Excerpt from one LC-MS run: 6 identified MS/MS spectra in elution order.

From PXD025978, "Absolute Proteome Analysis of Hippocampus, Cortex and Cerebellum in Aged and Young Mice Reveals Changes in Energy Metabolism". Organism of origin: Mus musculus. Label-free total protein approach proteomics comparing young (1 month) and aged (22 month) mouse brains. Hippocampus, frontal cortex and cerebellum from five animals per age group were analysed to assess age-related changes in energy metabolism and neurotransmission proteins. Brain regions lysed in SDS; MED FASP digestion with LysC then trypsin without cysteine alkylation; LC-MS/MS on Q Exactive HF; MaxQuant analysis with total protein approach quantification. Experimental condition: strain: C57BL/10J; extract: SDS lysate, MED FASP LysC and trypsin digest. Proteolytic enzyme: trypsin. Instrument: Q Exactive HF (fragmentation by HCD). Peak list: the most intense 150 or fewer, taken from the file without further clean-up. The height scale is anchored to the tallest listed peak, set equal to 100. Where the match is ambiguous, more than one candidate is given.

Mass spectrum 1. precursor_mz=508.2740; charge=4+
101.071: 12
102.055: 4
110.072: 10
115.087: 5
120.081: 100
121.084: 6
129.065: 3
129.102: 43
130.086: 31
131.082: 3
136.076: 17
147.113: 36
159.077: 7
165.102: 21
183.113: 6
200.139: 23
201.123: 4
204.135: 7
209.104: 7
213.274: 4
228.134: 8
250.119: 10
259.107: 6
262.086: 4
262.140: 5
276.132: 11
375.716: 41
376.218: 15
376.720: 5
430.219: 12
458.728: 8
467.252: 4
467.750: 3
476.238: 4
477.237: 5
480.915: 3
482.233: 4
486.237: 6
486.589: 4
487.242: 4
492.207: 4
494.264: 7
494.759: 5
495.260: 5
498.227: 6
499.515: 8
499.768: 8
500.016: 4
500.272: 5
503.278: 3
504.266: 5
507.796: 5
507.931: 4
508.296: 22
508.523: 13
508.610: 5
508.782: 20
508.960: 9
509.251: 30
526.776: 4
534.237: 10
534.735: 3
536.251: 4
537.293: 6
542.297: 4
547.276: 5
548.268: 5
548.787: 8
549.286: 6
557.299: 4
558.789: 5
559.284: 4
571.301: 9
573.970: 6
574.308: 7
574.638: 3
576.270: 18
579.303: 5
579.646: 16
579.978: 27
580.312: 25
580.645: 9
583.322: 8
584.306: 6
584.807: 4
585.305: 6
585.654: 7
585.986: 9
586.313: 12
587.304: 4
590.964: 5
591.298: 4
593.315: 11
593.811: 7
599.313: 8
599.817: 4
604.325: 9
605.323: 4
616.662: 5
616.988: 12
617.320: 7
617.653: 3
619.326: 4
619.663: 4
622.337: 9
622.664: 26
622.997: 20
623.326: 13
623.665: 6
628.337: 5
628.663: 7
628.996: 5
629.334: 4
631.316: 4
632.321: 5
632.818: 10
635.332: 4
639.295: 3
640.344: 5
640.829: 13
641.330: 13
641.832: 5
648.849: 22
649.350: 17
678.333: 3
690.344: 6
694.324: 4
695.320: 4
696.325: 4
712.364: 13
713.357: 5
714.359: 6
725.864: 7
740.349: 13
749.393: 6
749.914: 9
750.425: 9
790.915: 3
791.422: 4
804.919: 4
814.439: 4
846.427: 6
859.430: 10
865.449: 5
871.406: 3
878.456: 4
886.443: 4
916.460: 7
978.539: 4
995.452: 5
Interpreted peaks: 147.11: y1 +K; 750.43: y6; 375.72: y6^2; 865.45: y7 +D; 978.54: y8 +L; 749.91: y12^2; 585.65: y14^3 +QQ; 628.34: y15^3 +Q; 276.13: b2 +FQ; 477.24: b7^2; 526.78: b8^2 +V; 583.32: b9^2 +L; 640.83: b10^2 +D; 590.96: b14^3; 628.66: b15^3 +L; 129.10: y1-18; 130.09: y1-17; 259.11: b2-17; 574.31: b9-18^2; 632.32: b10-17^2; 101.07: immonium Q; 110.07: immonium H; 120.08: immonium F; 136.08: immonium Y; 121.08: immonium F isotope; 376.22: y6^2 isotope; 376.72: y6^2 2nd isotope; 585.99: y14^3 isotope; 591.30: b14^3 isotope; 629.00: b15^3 isotope; 629.33: b15^3 2nd isotope; 641.33: b10^2 isotope; 641.83: b10^2 2nd isotope
Peptide: FQQQHRQVLDNRYGLK (confidence 0.99)
Chemical formula: C89H140N30O25 | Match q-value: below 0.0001

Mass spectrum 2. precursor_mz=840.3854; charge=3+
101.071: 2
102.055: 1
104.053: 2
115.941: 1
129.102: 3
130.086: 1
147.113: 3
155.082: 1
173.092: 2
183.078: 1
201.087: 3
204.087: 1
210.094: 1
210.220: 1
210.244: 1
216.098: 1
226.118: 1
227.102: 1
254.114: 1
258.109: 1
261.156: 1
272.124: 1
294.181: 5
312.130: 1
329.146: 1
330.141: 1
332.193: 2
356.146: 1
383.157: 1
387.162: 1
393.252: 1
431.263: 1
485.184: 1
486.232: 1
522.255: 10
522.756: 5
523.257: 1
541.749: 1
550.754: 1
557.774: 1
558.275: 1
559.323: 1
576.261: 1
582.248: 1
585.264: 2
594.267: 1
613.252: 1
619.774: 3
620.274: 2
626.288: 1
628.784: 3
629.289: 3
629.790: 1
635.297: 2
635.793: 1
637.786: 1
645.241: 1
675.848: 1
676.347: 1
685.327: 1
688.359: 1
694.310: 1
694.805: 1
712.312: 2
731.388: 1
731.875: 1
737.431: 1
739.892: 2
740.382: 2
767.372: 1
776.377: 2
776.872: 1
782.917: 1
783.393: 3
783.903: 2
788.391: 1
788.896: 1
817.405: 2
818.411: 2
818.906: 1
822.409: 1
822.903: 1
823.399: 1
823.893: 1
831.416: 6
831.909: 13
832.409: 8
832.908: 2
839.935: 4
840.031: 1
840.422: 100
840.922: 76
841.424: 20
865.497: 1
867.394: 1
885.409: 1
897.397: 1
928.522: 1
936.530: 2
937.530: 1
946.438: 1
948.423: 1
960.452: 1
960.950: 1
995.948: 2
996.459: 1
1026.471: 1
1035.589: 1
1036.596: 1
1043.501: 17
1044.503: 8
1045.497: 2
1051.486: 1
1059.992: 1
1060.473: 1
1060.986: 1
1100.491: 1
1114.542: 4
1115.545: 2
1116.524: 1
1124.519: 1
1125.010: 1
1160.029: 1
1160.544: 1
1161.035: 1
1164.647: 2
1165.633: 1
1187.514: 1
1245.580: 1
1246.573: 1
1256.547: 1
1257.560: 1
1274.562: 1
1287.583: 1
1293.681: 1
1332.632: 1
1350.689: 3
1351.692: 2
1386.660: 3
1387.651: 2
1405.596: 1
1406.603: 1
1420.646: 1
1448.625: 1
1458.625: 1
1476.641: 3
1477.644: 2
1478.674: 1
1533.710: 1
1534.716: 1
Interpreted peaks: 147.11: y1 +K; 261.16: y2 +N; 332.19: y3 +A; 431.26: y4 +V; 559.32: y5 +Q; 688.36: y6 +E; 817.41: y7 +E; 946.44: y8 +E; 1043.50: y9 +P; 522.26: y9^2; 1114.54: y10 +A; 557.77: y10^2; 1245.58: y11 +M; 960.45: y17^2; 1059.99: y19^2 +QA; 1124.52: y20^2 +E; 1160.03: y21^2 +A; 201.09: b2 +EA; 272.12: b3 +A; 885.41: b8; 1100.49: b10 +SQ; 550.75: b10^2; 594.27: b11^2 +S; 1274.56: b12 +S; 637.79: b12^2; 1405.60: b13 +M; 1476.64: b14 +A; 129.10: y1-18; 130.09: y1-17; 1026.47: y9-17; 1051.49: y19-17^2; 183.08: b2-18; 254.11: b3-18; 383.16: b4-18; 582.25: b6-18; 867.39: b8-18; 541.75: b10-18^2; 585.26: b11-18^2; 1256.55: b12-18; 628.78: b12-18^2; 1458.63: b14-18; 102.06: a1; 173.09: a2; 1246.57: a12; 216.10: int(SQ); 227.10: int(PE); 258.11: int(EQ); 329.15: int(AEQ); 356.15: int(PEE); 712.31: int(PEEEQV); 101.07: immonium Q; 104.05: immonium M; 522.76: y9^2 isotope; 523.26: y9^2 2nd isotope; 558.28: y10^2 isotope; 629.29: b12-18^2 isotope; 629.79: b12-18^2 2nd isotope; 960.95: y17^2 isotope; 1044.50: y9 isotope; 1045.50: y9 2nd isotope; 1115.55: y10 isotope; 1257.56: b12-18 isotope; 1406.60: b13 isotope; 1477.64: b14 isotope
Peptide: EAAEQAERSQSSMAPEEEQVANK (confidence 0.99)
Chemical formula: C100H163N31O43S | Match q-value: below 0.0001

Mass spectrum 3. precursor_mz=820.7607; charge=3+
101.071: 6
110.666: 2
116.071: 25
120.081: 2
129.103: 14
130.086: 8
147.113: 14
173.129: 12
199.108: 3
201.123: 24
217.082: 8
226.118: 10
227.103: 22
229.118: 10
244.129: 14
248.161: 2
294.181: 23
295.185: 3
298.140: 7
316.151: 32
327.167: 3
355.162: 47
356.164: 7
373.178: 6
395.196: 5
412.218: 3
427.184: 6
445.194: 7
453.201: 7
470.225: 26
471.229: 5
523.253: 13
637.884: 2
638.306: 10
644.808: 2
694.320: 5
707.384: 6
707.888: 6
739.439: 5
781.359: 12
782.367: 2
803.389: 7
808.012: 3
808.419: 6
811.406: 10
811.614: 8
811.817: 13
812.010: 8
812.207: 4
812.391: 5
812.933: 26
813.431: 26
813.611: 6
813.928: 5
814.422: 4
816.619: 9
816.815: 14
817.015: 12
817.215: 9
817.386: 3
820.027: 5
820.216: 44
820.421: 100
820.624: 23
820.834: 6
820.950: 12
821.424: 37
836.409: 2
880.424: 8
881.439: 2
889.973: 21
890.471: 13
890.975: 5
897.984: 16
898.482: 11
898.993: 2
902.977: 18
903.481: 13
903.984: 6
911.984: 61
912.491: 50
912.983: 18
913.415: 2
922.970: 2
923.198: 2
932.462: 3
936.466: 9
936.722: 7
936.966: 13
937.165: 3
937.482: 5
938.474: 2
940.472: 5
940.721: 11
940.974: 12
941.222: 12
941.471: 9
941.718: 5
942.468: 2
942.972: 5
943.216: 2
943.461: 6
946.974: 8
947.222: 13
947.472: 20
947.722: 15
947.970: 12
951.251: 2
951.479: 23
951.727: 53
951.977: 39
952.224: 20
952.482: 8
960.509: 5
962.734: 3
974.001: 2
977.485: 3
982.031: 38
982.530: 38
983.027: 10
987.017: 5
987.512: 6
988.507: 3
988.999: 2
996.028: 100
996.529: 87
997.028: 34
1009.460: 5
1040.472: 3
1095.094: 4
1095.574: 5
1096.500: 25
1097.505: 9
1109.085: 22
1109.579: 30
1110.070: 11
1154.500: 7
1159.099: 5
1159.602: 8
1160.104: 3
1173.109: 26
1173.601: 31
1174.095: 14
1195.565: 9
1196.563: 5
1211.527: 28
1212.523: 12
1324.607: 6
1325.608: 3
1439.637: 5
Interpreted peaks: 116.07: y1 +P; 244.13: y2 +Q; 470.23: y4 +PE; 836.41: y8; 707.38: b13^2; 812.93: b15^2 +PN; 911.98: b17^2 +PT; 960.51: b18^2 +P; 996.03: b19^2 +A; 1109.09: b21^2 +PE; 1173.11: b22^2 +Q; 226.12: y2-18; 227.10: y2-17; 355.16: y3-18; 453.20: y4-17; 523.25: y5-18; 902.98: b17-18^2; 987.02: b19-18^2; 298.14: int(APE); 395.20: int(PAPE); 101.07: immonium Q; 356.16: y3-18 isotope; 471.23: y4 isotope; 707.89: b13^2 isotope; 813.43: b15^2 isotope; 813.93: b15^2 2nd isotope; 903.48: b17-18^2 isotope; 903.98: b17-18^2 2nd isotope; 912.49: b17^2 isotope; 987.51: b19-18^2 isotope; 996.53: b19^2 isotope; 997.03: b19^2 2nd isotope; 1109.58: b21^2 isotope; 1173.60: b22^2 isotope; 1174.10: b22^2 2nd isotope
Peptide: TRDIQPRPPPPASPNPTPAPEQP (confidence 0.90)
Chemical formula: C108H170N32O34 | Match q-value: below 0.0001

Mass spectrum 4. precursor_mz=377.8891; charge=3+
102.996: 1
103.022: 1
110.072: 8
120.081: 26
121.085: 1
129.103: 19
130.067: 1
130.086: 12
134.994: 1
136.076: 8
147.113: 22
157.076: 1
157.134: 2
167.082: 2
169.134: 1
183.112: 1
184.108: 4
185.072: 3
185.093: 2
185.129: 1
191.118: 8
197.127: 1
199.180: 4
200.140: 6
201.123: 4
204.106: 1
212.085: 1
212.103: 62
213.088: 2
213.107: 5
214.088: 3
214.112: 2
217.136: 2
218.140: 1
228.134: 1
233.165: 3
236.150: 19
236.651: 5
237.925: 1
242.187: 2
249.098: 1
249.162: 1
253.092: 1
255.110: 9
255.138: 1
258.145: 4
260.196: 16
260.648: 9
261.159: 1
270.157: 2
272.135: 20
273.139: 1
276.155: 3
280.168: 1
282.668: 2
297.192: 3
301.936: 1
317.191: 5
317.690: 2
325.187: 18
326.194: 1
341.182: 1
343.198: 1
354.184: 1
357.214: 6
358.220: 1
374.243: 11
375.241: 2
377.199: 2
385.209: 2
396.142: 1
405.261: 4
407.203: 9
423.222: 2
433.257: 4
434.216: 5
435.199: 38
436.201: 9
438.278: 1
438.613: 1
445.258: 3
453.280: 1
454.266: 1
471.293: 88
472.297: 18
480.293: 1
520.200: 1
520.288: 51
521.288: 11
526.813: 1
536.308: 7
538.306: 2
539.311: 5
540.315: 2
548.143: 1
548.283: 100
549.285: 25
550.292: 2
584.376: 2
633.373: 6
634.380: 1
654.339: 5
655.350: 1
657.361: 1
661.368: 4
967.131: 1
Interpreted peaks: 147.11: y1 +K; 260.20: y2 +I; 374.24: y3 +N; 471.29: y4 +P; 236.15: y4^2; 584.38: y5 +I; 272.14: b2 +DR; 435.20: b3 +Y; 548.28: b4 +L; 661.37: b5 +I; 129.10: y1-18; 130.09: y1-17; 242.19: y2-18; 357.21: y3-17; 453.28: y4-18; 454.27: y4-17; 255.11: b2-17; 407.20: a3; 520.29: a4; 633.37: a5; 184.11: int(PN-28); 200.14: int(NI-28); 212.10: int(PN); 228.13: int(NI); 325.19: int(IPN); 433.26: int(RYL); 136.08: immonium Y; 213.11: int(PN) isotope; 236.65: y4^2 isotope; 273.14: b2 isotope; 326.19: int(IPN) isotope; 358.22: y3-17 isotope; 436.20: b3 isotope; 472.30: y4 isotope; 521.29: a4 isotope; 549.29: b4 isotope; 550.29: b4 2nd isotope; 634.38: a5 isotope
Peptide: DRYLIPNIK (confidence 0.99)
Chemical formula: C52H86N14O14 | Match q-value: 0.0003

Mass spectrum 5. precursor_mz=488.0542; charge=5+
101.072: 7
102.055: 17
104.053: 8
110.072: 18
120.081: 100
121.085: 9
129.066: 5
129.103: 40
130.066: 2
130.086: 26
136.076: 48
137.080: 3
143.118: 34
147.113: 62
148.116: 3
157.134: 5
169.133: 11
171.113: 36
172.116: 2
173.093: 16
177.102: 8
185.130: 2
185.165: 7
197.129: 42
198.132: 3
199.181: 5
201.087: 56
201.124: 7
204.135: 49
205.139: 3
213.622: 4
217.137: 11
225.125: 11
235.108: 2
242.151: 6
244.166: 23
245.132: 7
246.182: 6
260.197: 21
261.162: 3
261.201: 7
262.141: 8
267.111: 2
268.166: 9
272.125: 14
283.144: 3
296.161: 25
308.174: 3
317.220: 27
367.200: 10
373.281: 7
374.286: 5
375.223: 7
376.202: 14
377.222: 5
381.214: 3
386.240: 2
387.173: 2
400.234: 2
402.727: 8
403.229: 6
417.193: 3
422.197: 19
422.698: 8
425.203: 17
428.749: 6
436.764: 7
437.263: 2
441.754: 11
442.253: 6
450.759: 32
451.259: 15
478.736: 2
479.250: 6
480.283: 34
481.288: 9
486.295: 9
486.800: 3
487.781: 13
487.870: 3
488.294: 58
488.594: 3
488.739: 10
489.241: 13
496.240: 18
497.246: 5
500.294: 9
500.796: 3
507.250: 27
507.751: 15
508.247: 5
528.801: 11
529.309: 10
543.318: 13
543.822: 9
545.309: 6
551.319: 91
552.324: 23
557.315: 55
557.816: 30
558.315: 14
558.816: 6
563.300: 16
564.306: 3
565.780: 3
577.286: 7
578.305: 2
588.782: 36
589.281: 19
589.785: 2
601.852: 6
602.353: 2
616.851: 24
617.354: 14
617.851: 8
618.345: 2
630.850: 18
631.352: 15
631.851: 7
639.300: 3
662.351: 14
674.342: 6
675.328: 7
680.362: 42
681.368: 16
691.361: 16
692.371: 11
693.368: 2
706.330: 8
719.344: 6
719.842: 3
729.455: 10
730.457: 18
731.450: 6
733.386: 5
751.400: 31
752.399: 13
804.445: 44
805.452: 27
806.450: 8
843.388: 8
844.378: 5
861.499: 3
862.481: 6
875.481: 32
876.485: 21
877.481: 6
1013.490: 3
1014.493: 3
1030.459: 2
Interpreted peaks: 147.11: y1 +K; 262.14: y2 +D; 375.22: y3 +L; 577.29: y5 +SD; 706.33: y6 +E; 843.39: y7 +H; 422.20: y7^2; 478.74: y8^2 +L; 1013.49: y9 +G; 507.25: y9^2; 588.78: y10^2 +Y; 719.34: y13^2 +GGF; 400.23: b6^2; 450.76: b7^2 +T; 500.29: b8^2 +V; 528.80: b9^2 +G; 557.32: b10^2 +G; 630.85: b11^2 +F; 129.10: y1-18; 130.09: y1-17; 441.75: b7-18^2; 102.06: a1; 308.17: int(GLH); 104.05: immonium M; 110.07: immonium H; 120.08: immonium F; 136.08: immonium Y; 121.09: immonium F isotope; 137.08: immonium Y isotope; 148.12: y1 isotope; 422.70: y7^2 isotope; 442.25: b7-18^2 isotope; 451.26: b7^2 isotope; 500.80: b8^2 isotope; 507.75: y9^2 isotope; 557.82: b10^2 isotope; 558.32: b10^2 2nd isotope; 558.82: b10^2 3rd isotope; 589.28: y10^2 isotope; 589.79: y10^2 2nd isotope; 631.35: b11^2 isotope; 631.85: b11^2 2nd isotope; 719.84: y13^2 isotope; 1014.49: y9 isotope
Peptide: ERLRMLTVGGFYGLHESDLDK (confidence 0.99)
Chemical formula: C107H170N30O33S | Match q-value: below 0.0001

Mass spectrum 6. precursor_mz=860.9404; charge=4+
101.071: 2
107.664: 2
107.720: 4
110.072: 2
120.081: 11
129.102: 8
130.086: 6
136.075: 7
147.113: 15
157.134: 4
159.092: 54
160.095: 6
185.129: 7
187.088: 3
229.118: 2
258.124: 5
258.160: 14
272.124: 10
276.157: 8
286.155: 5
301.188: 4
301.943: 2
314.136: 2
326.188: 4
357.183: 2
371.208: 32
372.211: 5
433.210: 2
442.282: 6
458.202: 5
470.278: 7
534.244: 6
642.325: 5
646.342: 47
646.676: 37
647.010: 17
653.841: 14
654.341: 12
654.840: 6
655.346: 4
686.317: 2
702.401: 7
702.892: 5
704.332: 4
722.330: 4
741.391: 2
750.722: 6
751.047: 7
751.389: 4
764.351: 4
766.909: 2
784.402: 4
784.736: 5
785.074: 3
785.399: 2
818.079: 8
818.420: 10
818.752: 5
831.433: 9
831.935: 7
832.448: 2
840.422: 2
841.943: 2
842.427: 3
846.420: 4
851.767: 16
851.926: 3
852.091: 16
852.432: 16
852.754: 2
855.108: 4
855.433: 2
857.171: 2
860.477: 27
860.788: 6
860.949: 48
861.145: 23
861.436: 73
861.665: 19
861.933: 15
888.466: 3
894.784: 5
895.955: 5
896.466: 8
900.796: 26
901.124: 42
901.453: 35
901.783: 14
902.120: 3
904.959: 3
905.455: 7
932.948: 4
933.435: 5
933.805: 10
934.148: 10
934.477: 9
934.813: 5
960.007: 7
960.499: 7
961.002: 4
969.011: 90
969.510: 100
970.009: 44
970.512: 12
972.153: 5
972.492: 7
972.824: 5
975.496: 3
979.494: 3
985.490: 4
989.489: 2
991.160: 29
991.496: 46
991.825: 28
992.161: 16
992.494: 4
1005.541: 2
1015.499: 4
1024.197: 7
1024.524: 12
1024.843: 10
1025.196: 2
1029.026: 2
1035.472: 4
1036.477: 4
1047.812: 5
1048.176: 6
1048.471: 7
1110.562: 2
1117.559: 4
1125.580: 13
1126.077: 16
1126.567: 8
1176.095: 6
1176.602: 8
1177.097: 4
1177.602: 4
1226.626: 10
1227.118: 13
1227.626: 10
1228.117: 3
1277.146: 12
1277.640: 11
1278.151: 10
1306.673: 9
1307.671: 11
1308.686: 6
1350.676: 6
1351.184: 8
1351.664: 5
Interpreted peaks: 147.11: y1 +K; 276.16: y2 +E; 534.24: y4 +EE; 842.43: y15^2; 969.01: y17^2 +PR; 646.34: y17^3; 1125.58: y20^2 +PTD; 750.72: y20^3; 1176.10: y21^2 +T; 784.40: y21^3; 1226.63: y22^2 +T; 818.08: y22^3; 1277.15: y23^2 +T; 851.77: y23^3; 1350.68: y24^2 +F; 900.80: y24^3; 933.81: y25^3 +V; 972.15: y26^3 +D; 991.16: y27^3 +G; 1024.20: y28^3 +V; 185.13: b2 +LA; 371.21: b3 +W; 470.28: b4 +V; 642.33: b6 +GD; 741.39: b7 +V; 888.47: b8 +F; 129.10: y1-18; 130.09: y1-17; 960.01: y17-18^2; 975.50: b18-18^2; 157.13: a2; 442.28: a4; 258.12: int(AW); 258.16: int(WV-28); 272.12: int(VGD); 286.16: int(WV); 314.14: int(PTD); 458.20: int(WVGD); 101.07: immonium Q; 120.08: immonium F; 159.09: immonium W; 160.10: immonium W isotope; 372.21: b3 isotope; 646.68: y17^3 isotope; 647.01: y17^3 2nd isotope; 784.74: y21^3 isotope; 785.07: y21^3 2nd isotope; 818.42: y22^3 isotope; 818.75: y22^3 2nd isotope; 901.12: y24^3 isotope; 901.45: y24^3 2nd isotope; 901.78: y24^3 3rd isotope; 969.51: y17^2 isotope; 970.01: y17^2 2nd isotope; 970.51: y17^2 3rd isotope; 972.49: y26^3 isotope; 972.82: y26^3 2nd isotope; 991.50: y27^3 isotope; 991.83: y27^3 2nd isotope; 992.16: y27^3 3rd isotope; 1024.52: y28^3 isotope; 1126.08: y20^2 isotope; 1176.60: y21^2 isotope; 1177.10: y21^2 2nd isotope; 1177.60: y21^2 3rd isotope; 1227.12: y22^2 isotope; 1227.63: y22^2 2nd isotope; 1228.12: y22^2 3rd isotope; 1277.64: y23^2 isotope; 1278.15: y23^2 2nd isotope; 1351.18: y24^2 isotope
Peptide: LAWVGDVFTTTPTDPRPLTSPLRQAADEEEK (confidence 0.99)
Chemical formula: C152H238N40O51 | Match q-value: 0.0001